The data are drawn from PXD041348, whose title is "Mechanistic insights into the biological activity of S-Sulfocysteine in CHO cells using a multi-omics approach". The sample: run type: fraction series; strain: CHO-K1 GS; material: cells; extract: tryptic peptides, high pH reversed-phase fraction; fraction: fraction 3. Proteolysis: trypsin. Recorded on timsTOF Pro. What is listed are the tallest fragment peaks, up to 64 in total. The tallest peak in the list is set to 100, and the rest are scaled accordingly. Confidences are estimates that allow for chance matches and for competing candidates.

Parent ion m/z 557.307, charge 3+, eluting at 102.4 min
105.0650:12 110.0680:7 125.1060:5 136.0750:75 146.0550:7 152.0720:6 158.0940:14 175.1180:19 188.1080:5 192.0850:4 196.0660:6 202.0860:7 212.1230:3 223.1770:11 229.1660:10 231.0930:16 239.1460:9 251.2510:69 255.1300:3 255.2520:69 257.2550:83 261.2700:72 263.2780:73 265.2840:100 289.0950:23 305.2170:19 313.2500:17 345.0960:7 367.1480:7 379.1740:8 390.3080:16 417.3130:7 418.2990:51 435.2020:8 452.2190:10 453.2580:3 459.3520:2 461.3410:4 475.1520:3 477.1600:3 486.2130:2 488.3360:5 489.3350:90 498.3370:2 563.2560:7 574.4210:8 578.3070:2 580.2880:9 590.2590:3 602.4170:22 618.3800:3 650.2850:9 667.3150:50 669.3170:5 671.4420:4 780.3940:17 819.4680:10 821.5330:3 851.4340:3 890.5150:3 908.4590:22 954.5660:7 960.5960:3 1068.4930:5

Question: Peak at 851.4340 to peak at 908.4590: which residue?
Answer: Observed 57.0250, residue mass 57.0215, matched to glycine (G).

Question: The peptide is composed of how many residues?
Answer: Length: 12 residues.

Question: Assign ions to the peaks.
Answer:
175.1180  y(1) +R
452.2190  y(3) +YN
580.2880  y(4) +Q
667.3150  y(5) +S
780.3940  y(6) +I
851.4340  y(7) +A
908.4590  y(8) +G
1068.4930  y(9) +C[+57.0215]
418.2990  b(1) +[+304.2071]-I
489.3350  b(2) +A
602.4170  b(3) +I
819.4680  b(5) +C[+57.0215]G
890.5150  b(6) +A
158.0940  y(1)-NH3
435.2020  y(3)-NH3
563.2560  y(4)-NH3
650.2850  y(5)-NH3
390.3080  a(1)
461.3410  a(2)
574.4210  a(3)
289.0950  int(C[+57.0215]GA)
136.0750  imm(Y)

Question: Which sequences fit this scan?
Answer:
  [+304.2071]-IAIC[+57.0215]GAISQYNR (confidence 99%)

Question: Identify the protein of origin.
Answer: Prostaglandin reductase 1 (H671_2g5770, A0A061ILI0), residues 293 to 304 (shared; other genes: 2).

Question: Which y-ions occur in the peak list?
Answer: y1, y3, y4, y5, y6, y7, y8 and y9.

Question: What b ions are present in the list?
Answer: b1, b2, b3, b5 and b6.

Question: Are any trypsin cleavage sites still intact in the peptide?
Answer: Zero.